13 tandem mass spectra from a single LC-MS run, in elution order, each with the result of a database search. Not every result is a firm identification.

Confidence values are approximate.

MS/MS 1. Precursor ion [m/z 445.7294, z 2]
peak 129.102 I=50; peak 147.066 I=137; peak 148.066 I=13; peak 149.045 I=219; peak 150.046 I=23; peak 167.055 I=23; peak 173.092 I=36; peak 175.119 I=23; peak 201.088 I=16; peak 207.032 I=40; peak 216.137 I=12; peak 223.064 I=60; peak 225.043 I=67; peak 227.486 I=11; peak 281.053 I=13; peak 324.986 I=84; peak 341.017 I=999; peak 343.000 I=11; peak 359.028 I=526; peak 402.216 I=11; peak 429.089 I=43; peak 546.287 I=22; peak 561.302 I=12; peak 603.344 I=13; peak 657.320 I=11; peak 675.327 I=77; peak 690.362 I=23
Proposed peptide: AELEEATK (0.50)
Ion assignments:
129.102 → y1-H2O
173.092 → a2
690.362 → y6
201.088 → b2

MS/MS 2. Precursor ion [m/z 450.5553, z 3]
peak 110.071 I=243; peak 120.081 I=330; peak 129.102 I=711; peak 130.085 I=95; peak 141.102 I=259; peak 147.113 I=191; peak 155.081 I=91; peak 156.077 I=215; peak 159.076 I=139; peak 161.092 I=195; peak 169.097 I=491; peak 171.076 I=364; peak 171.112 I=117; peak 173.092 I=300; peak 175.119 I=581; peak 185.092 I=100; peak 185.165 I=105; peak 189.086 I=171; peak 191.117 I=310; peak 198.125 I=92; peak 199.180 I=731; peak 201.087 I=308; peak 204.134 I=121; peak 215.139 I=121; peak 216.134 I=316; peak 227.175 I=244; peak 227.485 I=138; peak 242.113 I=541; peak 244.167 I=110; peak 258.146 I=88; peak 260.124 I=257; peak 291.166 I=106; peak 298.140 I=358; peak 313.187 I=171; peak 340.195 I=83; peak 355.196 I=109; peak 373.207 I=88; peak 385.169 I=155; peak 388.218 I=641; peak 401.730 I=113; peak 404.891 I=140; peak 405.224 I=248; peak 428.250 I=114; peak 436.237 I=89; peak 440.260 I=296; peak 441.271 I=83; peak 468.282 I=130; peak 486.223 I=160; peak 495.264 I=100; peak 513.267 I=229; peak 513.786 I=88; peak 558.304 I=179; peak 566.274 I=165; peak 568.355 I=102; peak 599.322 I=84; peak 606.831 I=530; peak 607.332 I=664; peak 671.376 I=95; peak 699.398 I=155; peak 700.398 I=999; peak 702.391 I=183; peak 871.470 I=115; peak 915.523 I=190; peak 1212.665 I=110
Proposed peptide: AFMEDSTKPAPR (0.90)
Ion assignments:
175.119 → y1
120.081 → immonium F
191.117 → a2
440.260 → y4
566.274 → y10++
871.470 → y8
568.355 → y5
436.237 → y8++
Another precursor seems to contribute: LLTSAVPAESKPSKPSGK (4+), giving y1 147.113, y2 204.134, b2 227.175, y3 291.166, y4 388.218, y7 700.398, y9 915.523

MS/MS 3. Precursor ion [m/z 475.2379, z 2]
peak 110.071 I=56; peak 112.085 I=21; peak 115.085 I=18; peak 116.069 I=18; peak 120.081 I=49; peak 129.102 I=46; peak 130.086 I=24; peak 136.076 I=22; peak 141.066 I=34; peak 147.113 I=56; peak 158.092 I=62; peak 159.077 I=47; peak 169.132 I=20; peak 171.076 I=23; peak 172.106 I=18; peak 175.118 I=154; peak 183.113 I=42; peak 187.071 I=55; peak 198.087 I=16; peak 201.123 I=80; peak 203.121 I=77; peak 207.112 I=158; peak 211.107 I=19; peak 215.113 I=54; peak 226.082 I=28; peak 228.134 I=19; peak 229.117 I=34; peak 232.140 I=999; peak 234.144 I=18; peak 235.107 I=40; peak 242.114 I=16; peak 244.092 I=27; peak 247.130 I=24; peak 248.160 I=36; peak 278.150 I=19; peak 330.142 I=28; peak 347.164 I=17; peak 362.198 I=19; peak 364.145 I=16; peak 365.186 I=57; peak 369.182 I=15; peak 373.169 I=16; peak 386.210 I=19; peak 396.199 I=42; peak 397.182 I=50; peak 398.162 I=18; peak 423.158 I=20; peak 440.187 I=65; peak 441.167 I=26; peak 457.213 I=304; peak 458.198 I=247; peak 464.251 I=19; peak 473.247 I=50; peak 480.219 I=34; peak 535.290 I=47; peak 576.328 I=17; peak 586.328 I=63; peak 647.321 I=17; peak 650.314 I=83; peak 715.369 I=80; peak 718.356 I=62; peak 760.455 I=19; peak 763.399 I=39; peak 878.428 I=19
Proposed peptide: ADLDAVSMK (0.90)
Ion assignments:
650.314 → y6
365.186 → y3
147.113 → y1
187.071 → b2
159.077 → a2
535.290 → y5
129.102 → y1-H2O
763.399 → y7
130.086 → y1-NH3
464.251 → y4
878.428 → y8
278.150 → y2

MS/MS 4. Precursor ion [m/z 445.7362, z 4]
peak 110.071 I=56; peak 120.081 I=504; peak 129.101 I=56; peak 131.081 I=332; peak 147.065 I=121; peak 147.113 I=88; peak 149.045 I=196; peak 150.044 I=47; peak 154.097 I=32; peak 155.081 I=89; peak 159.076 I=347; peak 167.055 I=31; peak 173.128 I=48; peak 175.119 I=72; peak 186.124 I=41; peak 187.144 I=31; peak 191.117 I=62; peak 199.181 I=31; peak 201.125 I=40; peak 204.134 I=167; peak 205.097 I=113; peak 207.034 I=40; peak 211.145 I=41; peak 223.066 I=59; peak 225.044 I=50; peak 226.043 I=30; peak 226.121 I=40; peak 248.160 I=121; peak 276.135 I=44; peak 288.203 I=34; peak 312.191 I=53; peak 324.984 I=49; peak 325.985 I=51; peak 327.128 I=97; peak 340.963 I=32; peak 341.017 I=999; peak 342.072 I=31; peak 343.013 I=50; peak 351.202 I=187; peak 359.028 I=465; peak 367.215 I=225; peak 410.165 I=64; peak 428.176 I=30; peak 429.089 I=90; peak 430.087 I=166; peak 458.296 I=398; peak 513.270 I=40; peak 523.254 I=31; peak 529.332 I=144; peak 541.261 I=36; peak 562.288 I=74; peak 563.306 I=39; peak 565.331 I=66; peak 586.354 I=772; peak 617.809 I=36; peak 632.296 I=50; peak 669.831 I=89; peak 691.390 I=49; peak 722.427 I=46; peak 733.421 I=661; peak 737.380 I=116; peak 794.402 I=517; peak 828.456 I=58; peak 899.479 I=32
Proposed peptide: QSLLSQSHAHQQFLR (0.99)
Ion assignments:
794.402 → b14-H2O++
120.081 → immonium F
669.831 → y11++
562.288 → y9++
175.119 → y1
828.456 → y6
110.071 → immonium H
691.390 → y5
617.809 → y10-NH3++
288.203 → y2
899.479 → y7
Another precursor seems to contribute: SAFGAPLTK (2+), giving y1 147.113, b2 159.076, y2 248.160, y4 458.296, y5 529.332, y6 586.354, y7 733.421

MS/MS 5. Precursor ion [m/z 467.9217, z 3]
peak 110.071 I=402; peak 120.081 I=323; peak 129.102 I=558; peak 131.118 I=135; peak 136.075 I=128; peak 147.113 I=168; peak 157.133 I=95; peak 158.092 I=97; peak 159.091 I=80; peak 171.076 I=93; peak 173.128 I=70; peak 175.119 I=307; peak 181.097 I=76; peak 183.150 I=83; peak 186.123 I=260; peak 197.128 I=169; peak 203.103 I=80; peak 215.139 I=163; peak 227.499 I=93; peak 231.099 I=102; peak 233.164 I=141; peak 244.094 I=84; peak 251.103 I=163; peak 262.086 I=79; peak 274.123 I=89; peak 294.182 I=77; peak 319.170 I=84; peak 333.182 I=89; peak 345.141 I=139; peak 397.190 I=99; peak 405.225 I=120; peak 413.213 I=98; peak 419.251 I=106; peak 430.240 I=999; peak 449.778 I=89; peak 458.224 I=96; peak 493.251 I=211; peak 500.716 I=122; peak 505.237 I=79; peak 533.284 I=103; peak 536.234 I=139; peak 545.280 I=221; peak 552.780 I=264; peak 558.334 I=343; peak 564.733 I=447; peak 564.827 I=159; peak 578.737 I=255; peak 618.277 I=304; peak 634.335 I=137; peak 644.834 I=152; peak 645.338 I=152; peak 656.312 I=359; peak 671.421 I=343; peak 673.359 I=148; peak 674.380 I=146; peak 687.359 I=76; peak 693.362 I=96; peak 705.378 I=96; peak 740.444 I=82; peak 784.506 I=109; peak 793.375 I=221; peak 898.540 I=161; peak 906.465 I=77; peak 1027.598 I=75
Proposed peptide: LC[Carbamidomethyl]TENLLKPGTR (0.99)
Ion assignments:
430.240 → y4
671.421 → y6
558.334 → y5
175.119 → y1
898.540 → y8
564.827 → y10++
644.834 → y11++
645.338 → y11++ M+1
345.141 → TEN internal
784.506 → y7
413.213 → y4-NH3
158.092 → y1-NH3
458.224 → TENL internal
333.182 → y3
274.123 → b2
449.778 → y8++
1027.598 → y9

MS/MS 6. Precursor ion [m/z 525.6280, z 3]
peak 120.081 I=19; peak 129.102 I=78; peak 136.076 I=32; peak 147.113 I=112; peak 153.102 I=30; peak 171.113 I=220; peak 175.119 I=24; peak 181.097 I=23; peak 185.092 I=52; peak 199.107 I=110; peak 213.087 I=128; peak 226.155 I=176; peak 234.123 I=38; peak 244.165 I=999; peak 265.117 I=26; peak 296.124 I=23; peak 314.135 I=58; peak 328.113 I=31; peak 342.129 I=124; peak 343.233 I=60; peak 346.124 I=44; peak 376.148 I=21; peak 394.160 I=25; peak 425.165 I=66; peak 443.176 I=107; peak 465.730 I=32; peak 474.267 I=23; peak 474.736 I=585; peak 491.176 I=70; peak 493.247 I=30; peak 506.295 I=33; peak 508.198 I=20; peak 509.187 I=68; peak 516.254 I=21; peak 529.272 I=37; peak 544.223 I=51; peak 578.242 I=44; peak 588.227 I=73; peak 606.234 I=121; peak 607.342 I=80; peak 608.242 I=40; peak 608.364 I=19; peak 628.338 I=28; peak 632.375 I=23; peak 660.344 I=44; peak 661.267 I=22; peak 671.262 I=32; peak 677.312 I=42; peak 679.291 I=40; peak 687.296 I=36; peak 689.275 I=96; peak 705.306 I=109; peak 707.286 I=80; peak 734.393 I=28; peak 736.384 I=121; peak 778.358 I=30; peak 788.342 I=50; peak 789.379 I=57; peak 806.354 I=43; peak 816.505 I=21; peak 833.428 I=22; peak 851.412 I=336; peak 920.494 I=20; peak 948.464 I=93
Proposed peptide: KVIQYLAMVASSHK (0.90)
Ion assignments:
226.155 → b4-H2O++
147.113 → y1
129.102 → y1-H2O
529.272 → y5
136.076 → immonium Y
628.338 → y6
474.267 → b8++
632.375 → b5
816.505 → b7

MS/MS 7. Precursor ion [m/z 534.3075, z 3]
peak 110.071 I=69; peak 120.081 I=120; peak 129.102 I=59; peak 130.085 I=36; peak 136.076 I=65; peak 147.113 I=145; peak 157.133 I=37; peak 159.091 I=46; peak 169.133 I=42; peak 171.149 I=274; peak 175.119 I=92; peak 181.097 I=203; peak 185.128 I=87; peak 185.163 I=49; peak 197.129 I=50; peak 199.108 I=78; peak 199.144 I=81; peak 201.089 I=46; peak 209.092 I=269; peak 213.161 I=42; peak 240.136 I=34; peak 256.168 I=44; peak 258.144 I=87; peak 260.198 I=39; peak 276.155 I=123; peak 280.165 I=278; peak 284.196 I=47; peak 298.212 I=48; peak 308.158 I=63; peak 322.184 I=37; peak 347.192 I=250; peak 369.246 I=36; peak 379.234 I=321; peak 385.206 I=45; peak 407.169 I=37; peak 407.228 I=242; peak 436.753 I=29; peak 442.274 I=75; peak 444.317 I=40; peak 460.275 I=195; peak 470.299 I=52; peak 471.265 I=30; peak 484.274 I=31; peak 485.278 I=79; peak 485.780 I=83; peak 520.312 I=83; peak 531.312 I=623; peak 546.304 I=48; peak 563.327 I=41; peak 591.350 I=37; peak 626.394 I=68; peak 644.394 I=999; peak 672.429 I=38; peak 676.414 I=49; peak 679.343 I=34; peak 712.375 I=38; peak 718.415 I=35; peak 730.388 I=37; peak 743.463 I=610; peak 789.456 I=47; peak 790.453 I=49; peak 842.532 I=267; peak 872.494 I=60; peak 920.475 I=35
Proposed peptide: LFREPSQADIALLK (0.99)
Ion assignments:
743.463 → y7
147.113 → y1
120.081 → immonium F
129.102 → y1-H2O
546.304 → b4
444.317 → y4
260.198 → y2
672.429 → y6
712.375 → b6-H2O
730.388 → b6
322.184 → b5++
130.085 → y1-NH3
471.265 → y9-NH3++
Another precursor seems to contribute: EPVVLALAEK (2+), giving y2 276.155, y3 347.192, y4 460.275, y5 531.312, y6 644.394, y8 842.532

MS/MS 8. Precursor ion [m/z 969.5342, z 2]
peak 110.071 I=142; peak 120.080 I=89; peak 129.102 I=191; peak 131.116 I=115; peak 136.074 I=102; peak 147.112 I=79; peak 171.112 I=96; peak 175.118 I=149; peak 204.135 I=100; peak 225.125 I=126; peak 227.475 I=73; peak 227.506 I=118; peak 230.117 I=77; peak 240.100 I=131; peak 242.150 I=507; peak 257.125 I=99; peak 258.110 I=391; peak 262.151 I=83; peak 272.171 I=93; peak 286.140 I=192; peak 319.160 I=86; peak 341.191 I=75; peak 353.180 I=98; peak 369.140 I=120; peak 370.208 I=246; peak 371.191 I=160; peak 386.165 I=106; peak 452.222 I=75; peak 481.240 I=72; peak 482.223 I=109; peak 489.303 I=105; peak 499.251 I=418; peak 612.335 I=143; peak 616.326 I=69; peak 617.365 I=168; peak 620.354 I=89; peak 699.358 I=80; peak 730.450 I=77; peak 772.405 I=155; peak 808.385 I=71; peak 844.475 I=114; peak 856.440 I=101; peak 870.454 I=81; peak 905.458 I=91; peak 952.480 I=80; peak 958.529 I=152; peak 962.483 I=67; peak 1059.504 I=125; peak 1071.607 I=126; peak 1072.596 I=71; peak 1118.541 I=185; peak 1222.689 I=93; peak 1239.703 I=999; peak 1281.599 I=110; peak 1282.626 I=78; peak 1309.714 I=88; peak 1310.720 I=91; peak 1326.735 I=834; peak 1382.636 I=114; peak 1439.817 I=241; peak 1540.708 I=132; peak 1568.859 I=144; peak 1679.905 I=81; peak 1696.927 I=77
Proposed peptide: LQQEISPALNNLQQTLK (0.99)
Ion assignments:
1239.703 → y11
1326.735 → y12
242.150 → b2
499.251 → b4
258.110 → QE internal
370.208 → b3
1439.817 → y13
129.102 → y1-H2O
617.365 → y5
371.191 → QEI internal
958.529 → y8
1568.859 → y14
612.335 → b5
240.100 → QE-H2O internal
225.125 → b2-NH3
1071.607 → y9
482.223 → b4-NH3
386.165 → QQE internal
489.303 → y4
257.125 → QQ internal
353.180 → b3-NH3
1222.689 → y11-NH3
1310.720 → y12-NH3 M+1
620.354 → y11++
1309.714 → y12-NH3
1679.905 → y15-NH3
699.358 → b6
147.112 → y1
1696.927 → y15
730.450 → y6
481.240 → b4-H2O

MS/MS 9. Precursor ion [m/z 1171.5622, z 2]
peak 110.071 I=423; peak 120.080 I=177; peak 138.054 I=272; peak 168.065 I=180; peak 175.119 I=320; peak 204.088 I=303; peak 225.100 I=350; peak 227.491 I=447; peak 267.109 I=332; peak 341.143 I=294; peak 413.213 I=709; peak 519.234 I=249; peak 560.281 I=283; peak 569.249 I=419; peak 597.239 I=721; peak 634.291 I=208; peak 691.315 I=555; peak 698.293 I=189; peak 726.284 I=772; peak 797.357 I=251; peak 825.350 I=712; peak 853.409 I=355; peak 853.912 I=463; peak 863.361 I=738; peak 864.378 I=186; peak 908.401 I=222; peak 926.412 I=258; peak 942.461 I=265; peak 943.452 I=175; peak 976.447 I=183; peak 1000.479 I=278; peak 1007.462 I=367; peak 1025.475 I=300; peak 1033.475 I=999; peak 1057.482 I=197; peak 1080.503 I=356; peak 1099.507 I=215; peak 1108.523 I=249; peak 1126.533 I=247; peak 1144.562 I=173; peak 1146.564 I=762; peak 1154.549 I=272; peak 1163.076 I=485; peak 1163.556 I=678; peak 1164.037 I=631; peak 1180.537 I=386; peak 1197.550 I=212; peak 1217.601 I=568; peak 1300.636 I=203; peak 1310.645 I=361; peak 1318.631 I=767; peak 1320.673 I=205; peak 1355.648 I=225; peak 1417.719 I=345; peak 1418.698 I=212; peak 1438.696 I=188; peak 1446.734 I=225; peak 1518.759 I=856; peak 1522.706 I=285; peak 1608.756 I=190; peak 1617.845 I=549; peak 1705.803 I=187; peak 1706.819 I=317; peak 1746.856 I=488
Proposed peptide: ALC[Carbamidomethyl]NHEVTVTAIGIGDMFHEK (0.99)
Ion assignments:
1033.475 → y9
1518.759 → y14
1318.631 → y12
1146.564 → y10
863.361 → y7
413.213 → y3
1217.601 → y11
691.315 → y5
1617.845 → y15
1746.856 → y16
1163.076 → p-NH3++
110.071 → immonium H
1007.462 → b9-NH3
1417.719 → y13
267.109 → HE internal
1025.475 → b19-NH3++
560.281 → y4
942.461 → y17++
1108.523 → b10-NH3
908.401 → b8-NH3
1300.636 → y12-H2O
976.447 → y8
120.080 → immonium F

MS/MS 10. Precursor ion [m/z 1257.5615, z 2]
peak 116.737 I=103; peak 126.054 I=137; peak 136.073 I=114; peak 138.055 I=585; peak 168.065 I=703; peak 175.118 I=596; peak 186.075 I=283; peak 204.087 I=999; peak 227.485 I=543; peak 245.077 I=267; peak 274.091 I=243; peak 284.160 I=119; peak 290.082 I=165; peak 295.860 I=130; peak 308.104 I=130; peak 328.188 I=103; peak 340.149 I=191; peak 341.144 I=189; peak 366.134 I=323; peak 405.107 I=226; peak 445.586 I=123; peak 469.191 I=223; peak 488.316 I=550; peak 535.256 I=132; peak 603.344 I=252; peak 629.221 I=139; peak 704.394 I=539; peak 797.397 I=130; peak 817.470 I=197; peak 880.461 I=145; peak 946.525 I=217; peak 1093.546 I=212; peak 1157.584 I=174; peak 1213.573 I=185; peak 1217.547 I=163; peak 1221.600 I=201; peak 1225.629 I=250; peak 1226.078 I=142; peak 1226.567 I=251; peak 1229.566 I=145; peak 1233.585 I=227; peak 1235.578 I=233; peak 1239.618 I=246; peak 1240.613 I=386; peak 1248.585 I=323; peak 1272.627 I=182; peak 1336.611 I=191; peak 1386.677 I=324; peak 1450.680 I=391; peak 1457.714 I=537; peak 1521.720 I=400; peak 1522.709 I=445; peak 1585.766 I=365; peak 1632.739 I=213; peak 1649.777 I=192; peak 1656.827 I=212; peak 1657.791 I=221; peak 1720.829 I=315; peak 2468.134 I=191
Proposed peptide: ELDEC[Carbamidomethyl]FAQANDQM[Oxidation]EITDSLIR (0.99)
Ion assignments:
175.118 → y1
488.316 → y4
704.394 → y6
1457.714 → y13-CH4SO
1521.720 → y13
1450.680 → y12
1585.766 → y14-CH4SO
1386.677 → y12-CH4SO
1720.829 → y15
603.344 → y5
405.107 → DEC[Carbamidomethyl] internal
469.191 → b4-H2O
946.525 → y8
1632.739 → y14-NH3
1093.546 → y9
1221.600 → y10
817.470 → y7
1649.777 → y14
340.149 → b3-H2O
629.221 → b5-H2O

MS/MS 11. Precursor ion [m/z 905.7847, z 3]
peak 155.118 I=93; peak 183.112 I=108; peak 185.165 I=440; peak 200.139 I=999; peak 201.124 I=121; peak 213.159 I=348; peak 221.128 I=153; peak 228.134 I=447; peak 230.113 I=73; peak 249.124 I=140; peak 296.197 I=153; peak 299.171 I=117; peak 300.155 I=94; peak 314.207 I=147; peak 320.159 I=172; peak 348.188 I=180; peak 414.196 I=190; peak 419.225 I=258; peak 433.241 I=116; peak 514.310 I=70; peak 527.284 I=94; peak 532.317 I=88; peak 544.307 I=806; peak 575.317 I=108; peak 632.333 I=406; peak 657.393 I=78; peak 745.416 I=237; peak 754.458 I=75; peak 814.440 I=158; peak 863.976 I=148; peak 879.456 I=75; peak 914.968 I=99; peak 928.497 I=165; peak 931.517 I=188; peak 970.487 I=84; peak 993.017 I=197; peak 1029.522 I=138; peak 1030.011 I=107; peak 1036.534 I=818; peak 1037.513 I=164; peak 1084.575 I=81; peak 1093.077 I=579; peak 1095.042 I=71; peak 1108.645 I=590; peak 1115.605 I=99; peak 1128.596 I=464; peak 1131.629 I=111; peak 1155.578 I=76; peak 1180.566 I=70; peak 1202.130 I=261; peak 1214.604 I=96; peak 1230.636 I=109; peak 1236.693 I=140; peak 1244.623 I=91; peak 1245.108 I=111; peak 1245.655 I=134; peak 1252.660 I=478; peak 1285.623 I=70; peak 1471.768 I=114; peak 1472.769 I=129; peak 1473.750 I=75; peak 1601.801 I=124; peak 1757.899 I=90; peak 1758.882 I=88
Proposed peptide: NIADLMTQAGVEELDSENKIPATQK (0.99)
Ion assignments:
200.139 → a2
544.307 → y5
228.134 → b2
414.196 → b4
1029.522 → y19++
1472.769 → y13
1601.801 → y14
299.171 → b3
1230.636 → y11
914.968 → y17++
1115.605 → y10
527.284 → b5
300.155 → IAD internal
1244.623 → y23++
1757.899 → y16
970.487 → y18-NH3++
657.393 → y6
879.456 → y16++
1095.042 → y20++

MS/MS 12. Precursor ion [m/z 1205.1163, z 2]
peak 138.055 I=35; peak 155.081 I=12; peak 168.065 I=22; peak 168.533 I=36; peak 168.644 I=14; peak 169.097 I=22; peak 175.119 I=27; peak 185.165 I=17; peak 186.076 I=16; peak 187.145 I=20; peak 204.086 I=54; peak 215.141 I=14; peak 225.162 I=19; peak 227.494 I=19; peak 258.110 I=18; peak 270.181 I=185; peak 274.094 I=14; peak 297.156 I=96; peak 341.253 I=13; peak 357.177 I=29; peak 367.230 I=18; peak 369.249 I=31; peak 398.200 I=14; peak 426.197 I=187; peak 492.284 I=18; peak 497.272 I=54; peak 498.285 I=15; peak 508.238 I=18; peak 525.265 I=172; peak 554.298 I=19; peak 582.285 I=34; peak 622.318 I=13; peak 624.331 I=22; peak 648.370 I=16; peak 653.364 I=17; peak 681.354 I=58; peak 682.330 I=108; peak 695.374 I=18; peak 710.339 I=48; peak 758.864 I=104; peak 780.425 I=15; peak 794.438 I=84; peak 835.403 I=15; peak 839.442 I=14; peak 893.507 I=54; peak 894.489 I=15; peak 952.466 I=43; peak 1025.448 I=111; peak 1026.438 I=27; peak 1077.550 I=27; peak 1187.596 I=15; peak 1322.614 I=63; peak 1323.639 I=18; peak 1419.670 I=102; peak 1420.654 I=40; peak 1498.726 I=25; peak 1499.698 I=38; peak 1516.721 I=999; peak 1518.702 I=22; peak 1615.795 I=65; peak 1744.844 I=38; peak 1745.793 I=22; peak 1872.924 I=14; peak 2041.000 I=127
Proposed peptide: GVIVPAQEVPPPTVPMDYSWAR (0.99)
Ion assignments:
1516.721 → y13
426.197 → PAQE internal
270.181 → b3
525.265 → PAQEV internal
1025.448 → y8
682.330 → y5
758.864 → y13++
1419.670 → y12
297.156 → PAQ internal
794.438 → b8
1615.795 → y14
1322.614 → y11
893.507 → b9
710.339 → y12++
1744.844 → y15
1499.698 → y13-NH3
369.249 → b4
357.177 → QEV internal
175.119 → y1
1498.726 → y13-H2O
169.097 → PA internal
258.110 → QE internal
492.284 → PPPTV internal
648.370 → b7-NH3
622.318 → PAQEVP internal
341.253 → a4

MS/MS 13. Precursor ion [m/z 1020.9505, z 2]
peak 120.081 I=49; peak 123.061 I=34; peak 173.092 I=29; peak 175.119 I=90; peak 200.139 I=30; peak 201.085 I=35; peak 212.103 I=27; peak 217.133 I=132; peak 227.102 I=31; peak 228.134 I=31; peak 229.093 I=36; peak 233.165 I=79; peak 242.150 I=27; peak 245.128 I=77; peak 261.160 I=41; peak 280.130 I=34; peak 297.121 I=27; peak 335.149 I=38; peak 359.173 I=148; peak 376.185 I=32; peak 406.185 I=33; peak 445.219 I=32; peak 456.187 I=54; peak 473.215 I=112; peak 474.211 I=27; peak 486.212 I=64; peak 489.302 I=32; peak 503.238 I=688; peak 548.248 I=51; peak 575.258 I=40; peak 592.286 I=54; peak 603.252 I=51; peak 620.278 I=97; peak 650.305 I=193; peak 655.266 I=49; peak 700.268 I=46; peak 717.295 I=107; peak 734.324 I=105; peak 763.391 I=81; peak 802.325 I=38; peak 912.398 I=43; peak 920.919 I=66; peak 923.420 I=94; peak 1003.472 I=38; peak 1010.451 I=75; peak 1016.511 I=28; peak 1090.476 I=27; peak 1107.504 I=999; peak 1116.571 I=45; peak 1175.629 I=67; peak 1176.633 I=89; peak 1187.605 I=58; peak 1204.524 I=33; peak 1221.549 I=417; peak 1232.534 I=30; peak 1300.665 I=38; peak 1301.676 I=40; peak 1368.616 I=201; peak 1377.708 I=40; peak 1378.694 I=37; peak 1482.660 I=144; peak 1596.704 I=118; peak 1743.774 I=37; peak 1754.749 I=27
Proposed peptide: EAPFNNFNPSC[Carbamidomethyl]LFPAC[Carbamidomethyl]R (0.99)
Ion assignments:
1107.504 → y9
503.238 → y4
1221.549 → y10
1368.616 → y11
650.305 → y5
359.173 → PFN internal
1482.660 → y12
217.133 → PF-CO internal
1596.704 → y13
473.215 → PFNN internal
734.324 → PFNNFN internal
620.278 → PFNNF internal
923.420 → y7
175.119 → y1
763.391 → y6
233.165 → LF-CO internal
245.128 → PF internal
1010.451 → y8
920.919 → y15++
486.212 → y4-NH3
120.081 → immonium F
912.398 → y15-NH3++
261.160 → LF internal
335.149 → y2
1743.774 → y14
229.093 → NN internal
201.085 → b2
280.130 → b3-H2O
406.185 → y3
1204.524 → y10-NH3
173.092 → a2
212.103 → NP internal
1090.476 → y9-NH3

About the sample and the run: Species sampled: Bos taurus. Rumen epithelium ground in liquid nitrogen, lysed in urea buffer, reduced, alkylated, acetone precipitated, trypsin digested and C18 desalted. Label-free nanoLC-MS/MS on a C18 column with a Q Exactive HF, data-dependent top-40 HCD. Experimental condition: strain: Holstein; material: rumen epithelium. The digesting enzyme was trypsin. Instrument: Q Exactive HF (fragmentation by HCD).